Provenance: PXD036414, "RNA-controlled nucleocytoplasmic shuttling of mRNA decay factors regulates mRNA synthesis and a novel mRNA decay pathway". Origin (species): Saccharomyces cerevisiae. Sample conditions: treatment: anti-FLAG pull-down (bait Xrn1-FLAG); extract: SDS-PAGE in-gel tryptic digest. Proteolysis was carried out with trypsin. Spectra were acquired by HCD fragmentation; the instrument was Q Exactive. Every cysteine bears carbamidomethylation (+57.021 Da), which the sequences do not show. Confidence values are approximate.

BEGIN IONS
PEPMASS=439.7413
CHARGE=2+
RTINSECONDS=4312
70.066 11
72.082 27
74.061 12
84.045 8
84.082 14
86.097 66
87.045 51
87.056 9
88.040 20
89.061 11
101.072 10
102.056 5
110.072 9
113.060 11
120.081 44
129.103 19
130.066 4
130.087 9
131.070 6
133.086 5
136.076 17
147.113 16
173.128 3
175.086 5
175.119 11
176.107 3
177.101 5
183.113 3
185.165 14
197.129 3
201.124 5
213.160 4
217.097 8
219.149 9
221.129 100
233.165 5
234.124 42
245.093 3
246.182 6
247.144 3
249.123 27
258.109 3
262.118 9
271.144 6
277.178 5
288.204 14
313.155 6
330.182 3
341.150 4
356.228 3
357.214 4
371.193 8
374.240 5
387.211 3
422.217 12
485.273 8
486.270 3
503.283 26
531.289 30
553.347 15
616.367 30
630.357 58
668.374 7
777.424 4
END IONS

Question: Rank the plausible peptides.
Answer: TFVNEIR [85%]

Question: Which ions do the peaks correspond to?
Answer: [(72.082, "immonium V"), (74.061, "a1"), (84.045, "immonium E-H2O"), (86.097, "immonium L/I"), (87.056, "immonium N"), (102.056, "immonium E"), (120.081, "immonium F"), (175.119, "y1"), (219.149, "int. FV-CO"), (221.129, "a2"), (247.144, "int. FV"), (249.123, "b2"), (288.204, "y2"), (330.182, "b3-H2O"), (531.289, "y4"), (630.357, "y5"), (777.424, "y6")]

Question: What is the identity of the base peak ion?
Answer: The peak at m/z 221.129 is assigned to a2, which represents the first 2 residues (TF), charge 1+, minus CO.

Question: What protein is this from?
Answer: V-type proton ATPase subunit a, vacuolar isoform (VPH1, P32563), residues 54 to 60.

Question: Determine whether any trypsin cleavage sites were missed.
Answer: There are none.